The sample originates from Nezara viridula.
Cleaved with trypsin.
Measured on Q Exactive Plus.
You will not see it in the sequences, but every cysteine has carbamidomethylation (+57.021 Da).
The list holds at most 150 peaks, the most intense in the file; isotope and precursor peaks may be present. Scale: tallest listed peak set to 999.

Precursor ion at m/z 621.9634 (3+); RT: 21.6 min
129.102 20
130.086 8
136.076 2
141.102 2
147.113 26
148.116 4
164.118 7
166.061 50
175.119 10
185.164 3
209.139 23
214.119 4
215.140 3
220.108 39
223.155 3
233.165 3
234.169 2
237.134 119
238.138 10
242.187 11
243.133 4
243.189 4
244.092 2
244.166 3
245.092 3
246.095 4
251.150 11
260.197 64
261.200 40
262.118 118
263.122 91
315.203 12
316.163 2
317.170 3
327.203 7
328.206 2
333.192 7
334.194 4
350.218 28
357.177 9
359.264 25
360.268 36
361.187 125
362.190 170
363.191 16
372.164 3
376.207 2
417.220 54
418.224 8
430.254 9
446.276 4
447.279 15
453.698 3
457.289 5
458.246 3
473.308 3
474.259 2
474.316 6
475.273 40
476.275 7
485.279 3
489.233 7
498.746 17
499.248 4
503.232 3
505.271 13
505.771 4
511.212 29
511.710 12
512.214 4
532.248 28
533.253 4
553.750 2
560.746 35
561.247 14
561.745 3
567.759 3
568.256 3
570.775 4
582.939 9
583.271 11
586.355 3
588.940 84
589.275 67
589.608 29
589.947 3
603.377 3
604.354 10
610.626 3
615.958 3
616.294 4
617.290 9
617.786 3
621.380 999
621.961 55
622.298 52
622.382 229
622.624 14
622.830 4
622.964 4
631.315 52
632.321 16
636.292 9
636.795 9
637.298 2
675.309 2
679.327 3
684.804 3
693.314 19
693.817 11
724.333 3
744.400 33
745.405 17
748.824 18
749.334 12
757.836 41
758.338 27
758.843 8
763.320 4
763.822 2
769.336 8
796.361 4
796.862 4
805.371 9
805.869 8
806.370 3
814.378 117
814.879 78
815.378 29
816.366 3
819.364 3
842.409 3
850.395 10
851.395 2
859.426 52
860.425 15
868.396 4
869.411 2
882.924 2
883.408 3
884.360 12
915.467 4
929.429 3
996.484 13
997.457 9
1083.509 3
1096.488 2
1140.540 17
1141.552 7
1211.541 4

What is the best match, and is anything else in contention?
VHLENMGSHDIVDGNAR
Reliability: almost certain

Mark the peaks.
* 175.119 = y1
* 209.139 = a2
* 237.134 = b2
* 238.138 = b2+i
* 316.163 = y6^2
* 350.218 = b3
* 357.177 = LEN internal
* 417.220 = y4
* 418.224 = y4+i
* 498.746 = y9^2
* 499.248 = y9^2+i
* 503.232 = b9^2
* 532.248 = y5
* 533.253 = y5+i
* 560.746 = b10^2
* 561.247 = b10^2+i
* 561.745 = b10^2+2i
* 570.775 = y11^2
* 588.940 = y16^3
* 589.275 = y16^3+i
* 589.608 = y16^3+2i
* 589.947 = y16^3+3i
* 615.958 = p-H2O^3
* 616.294 = p-H2O^3+i
* 617.290 = b11^2
* 617.786 = b11^2+i
* 621.961 = p^3
* 622.298 = p^3+i
* 631.315 = y6
* 632.321 = y6+i
* 636.292 = y12^2
* 636.795 = y12^2+i
* 637.298 = y12^2+2i
* 684.804 = y13-NH3^2
* 693.314 = y13^2
* 693.817 = y13^2+i
* 744.400 = y7
* 745.405 = y7+i
* 748.824 = y14-H2O^2
* 757.836 = y14^2
* 758.338 = y14^2+i
* 758.843 = y14^2+2i
* 805.371 = y15-H2O^2
* 805.869 = y15-H2O^2+i
* 806.370 = y15-H2O^2+2i
* 814.378 = y15^2
* 814.879 = y15^2+i
* 815.378 = y15^2+2i
* 859.426 = y8
* 860.425 = y8+i
* 868.396 = b8
* 996.484 = y9
* 1083.509 = y10
* 1140.540 = y11
* 1141.552 = y11+i